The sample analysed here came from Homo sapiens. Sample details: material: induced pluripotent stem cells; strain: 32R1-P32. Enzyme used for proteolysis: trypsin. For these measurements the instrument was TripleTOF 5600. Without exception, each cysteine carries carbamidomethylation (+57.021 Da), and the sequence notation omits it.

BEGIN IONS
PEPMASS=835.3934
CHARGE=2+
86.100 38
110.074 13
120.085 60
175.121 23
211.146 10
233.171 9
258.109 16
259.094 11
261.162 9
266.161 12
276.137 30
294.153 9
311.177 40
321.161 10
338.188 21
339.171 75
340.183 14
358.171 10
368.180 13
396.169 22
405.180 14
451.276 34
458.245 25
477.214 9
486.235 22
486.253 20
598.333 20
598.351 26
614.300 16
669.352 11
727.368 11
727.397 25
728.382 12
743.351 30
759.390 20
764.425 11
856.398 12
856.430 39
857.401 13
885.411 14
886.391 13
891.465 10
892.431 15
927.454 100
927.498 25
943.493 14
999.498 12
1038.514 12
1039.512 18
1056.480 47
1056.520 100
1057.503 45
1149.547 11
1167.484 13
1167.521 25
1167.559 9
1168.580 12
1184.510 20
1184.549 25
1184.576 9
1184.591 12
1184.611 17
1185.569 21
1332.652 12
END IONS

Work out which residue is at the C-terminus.
Arginine, i.e. R.

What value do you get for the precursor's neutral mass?
1668.772 Da = 2 × (m/z − 1.00728).

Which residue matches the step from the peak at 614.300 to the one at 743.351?
Measured gap 129.051 versus residue mass 129.043: a match to glutamate (E).

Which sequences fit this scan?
{"[-17.0265]-QNLFQEAEEFLYR": "99%"}

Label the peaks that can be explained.
175.12 y1, 311.18 a3, 321.16 b3-H2O, 338.19 y2, 339.17 b3, 405.18 internal FQE, 458.25 a4, 486.24 b4, 598.33 y4, 614.30 b5, 727.37 y5, 743.35 b6, 856.43 y6, 927.45 y7, 1056.48 y8, 1167.52 y9-NH3, 1184.55 y9

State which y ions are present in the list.
y1, y2, y4, y5, y6, y7, y8 and y9.

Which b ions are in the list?
b3, b4, b5 and b6.

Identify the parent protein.
Proteasome activator complex subunit 2 (PSME2, Q9UL46), residues 22 to 34.

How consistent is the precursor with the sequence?
The expected m/z is 835.3965, making the error -3.7 ppm.